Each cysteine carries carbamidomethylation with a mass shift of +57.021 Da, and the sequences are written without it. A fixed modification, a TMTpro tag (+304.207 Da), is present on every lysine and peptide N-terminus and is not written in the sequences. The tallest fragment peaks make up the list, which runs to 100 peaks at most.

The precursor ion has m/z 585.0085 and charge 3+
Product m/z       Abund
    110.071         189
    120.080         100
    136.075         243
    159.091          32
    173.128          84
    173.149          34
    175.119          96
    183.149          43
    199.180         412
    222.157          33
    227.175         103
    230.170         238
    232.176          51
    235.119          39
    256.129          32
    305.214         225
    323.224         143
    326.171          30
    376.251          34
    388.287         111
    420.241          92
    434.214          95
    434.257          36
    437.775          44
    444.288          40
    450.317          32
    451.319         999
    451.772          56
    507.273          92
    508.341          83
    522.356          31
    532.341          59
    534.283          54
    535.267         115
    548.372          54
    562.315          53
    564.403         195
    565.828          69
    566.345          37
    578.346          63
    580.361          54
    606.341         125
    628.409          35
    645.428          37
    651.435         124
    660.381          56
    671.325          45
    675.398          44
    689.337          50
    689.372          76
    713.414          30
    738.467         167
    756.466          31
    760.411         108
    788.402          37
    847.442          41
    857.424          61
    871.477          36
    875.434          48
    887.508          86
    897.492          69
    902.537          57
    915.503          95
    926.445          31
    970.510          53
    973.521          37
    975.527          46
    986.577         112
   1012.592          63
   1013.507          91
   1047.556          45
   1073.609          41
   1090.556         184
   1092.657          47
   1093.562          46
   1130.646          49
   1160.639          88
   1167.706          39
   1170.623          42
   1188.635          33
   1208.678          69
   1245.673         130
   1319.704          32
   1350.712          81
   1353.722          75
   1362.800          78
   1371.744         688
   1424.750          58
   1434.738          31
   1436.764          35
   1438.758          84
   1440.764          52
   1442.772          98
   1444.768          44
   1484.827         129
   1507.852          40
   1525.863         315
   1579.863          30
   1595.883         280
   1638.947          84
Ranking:
#1 RLAQELDDGK [95%]
Mods: only the fixed ones
Explained intensity: 21%
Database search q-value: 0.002
Organism: Mus musculus
Order not fixed by the main ion series: R1-A3, Q4-E5, L6-D7
Fragment annotation: 305.214 -> tag ion; 323.224 -> b3^2; 451.319 -> y1; 451.772 -> b5^2; 508.341 -> y2; 565.828 -> b7^2; 606.341 -> y3-NH3; 628.409 -> b3-NH3; 756.466 -> b4-NH3; 902.537 -> b5; 1130.646 -> b7; 1245.673 -> b8

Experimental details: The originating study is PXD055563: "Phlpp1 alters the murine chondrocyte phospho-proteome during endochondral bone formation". The sample was prepared from Mus musculus. Conditions of this sample: material: chondrocytes; extract: total protein (unenriched); fraction: 01. The protease here was trypsin. Which instrument? Orbitrap Fusion Lumos.